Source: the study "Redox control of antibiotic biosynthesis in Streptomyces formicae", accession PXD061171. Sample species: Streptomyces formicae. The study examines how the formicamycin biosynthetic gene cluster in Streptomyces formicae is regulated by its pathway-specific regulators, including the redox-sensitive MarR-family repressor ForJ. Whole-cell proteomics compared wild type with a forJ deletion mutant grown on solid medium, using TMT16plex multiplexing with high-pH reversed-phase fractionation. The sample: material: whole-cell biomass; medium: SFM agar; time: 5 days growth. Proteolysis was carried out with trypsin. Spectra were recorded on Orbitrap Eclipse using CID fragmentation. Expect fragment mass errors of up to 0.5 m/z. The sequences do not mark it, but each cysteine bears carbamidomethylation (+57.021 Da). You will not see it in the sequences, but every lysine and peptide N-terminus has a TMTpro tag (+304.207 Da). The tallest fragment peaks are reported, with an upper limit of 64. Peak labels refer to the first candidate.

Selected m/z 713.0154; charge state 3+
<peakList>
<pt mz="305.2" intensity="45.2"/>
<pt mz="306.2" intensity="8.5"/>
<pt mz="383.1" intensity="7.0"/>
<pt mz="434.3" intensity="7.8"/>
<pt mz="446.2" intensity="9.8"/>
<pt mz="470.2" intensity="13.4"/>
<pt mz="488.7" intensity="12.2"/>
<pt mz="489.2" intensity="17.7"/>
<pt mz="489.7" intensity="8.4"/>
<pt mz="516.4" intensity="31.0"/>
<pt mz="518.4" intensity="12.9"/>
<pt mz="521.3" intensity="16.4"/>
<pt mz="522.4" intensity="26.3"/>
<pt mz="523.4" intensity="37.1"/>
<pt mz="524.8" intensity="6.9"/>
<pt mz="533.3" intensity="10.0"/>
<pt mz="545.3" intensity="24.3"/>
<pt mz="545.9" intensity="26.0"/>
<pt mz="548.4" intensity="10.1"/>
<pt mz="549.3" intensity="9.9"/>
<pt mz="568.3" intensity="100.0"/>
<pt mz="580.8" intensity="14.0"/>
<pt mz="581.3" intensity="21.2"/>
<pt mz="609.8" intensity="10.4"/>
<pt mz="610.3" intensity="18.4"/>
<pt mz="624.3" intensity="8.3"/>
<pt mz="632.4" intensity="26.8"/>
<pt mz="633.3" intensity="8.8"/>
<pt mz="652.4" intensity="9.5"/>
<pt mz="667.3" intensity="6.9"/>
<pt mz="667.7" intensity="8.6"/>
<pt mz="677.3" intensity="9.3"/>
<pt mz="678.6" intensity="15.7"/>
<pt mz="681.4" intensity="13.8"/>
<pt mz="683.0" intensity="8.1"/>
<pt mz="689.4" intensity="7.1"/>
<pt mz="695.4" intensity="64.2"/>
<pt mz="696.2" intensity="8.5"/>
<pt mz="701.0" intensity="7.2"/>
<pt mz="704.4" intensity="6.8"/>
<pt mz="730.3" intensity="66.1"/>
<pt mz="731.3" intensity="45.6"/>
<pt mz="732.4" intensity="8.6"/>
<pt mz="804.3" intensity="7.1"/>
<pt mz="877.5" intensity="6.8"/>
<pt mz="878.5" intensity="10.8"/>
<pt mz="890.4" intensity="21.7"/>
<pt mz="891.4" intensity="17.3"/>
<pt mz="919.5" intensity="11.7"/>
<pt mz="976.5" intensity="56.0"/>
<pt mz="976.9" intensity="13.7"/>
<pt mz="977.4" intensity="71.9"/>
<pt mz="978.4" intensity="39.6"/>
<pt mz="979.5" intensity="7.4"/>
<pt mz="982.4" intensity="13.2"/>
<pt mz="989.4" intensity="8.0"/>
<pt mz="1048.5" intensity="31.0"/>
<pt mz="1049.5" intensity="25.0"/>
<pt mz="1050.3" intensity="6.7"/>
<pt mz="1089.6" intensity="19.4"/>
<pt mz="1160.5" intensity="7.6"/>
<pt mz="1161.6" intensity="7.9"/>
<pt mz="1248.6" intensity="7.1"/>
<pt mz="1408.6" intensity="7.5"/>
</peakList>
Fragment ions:
- y3 +AHR, 383.1
- y4 +S, 470.2
- y5 +Y, 633.3
- y6 +P, 730.3
- y7 +C, 890.4
- y8 +S, 977.4
- y8^2+, 489.2
- y9 +A, 1048.5
- y9^2+, 524.8
- y10 +L, 1161.6
- y11^2+ +G, 610.3
- y12^2+ +D, 667.7
- b1 +E, 434.3
- b2 +V, 533.3
- b3 +V, 632.4
- b4 +G, 689.4
- b5 +D, 804.3
- b6 +D, 919.5
- b7 +G, 976.5
- b8 +L, 1089.6
- b8^2+, 545.3
- b9 +A, 1160.5
- b9^2+, 580.8
- b10^2+ +S, 624.3
- b11^2+ +C, 704.4
- b16^2+, 982.4
- b11-18^2+, 695.4
- y8 13C, 978.4
- y9 13C, 1049.5
Suggested sequence: EVVGDDGLASCPYSAHR
Conf.: confident
Modifications: only the fixed ones; Theoretical neutral mass: 2136.0231 Da; Precursor error: +0.6 ppm; Matched intensity: 51%; Backbone bonds with an ion: 15 of 16; Species: Streptomyces formicae; Order not fixed by the main ion series: A15-H16